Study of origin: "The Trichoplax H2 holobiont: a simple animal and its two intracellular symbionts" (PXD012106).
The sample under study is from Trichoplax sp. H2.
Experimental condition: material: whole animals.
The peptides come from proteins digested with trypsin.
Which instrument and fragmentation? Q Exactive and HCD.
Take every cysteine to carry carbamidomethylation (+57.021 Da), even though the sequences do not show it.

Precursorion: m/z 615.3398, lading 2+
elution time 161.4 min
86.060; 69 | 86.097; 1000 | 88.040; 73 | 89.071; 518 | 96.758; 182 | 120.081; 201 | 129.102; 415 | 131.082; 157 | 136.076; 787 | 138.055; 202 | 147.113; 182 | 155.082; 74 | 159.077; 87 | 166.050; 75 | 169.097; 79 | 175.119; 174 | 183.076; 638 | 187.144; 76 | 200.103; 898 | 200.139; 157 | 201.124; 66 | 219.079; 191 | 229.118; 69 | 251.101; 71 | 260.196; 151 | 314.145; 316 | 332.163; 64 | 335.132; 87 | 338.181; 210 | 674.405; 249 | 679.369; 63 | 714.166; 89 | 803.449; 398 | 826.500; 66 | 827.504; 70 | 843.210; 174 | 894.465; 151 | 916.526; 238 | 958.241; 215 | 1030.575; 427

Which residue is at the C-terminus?
Lysine, K.

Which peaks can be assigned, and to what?
86.097  Imm-L/I
129.102  y1-H2O
147.113  y1
183.076  b2-NH3
200.103  b2
260.196  y2
314.145  b3
674.405  y6
803.449  y7
916.526  y8
1030.575  y9

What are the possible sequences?
AQNLEATELLK - 0.99

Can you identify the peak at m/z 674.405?
m/z 674.405, ion y6, the last 6 residues (ATELLK), charge 1+.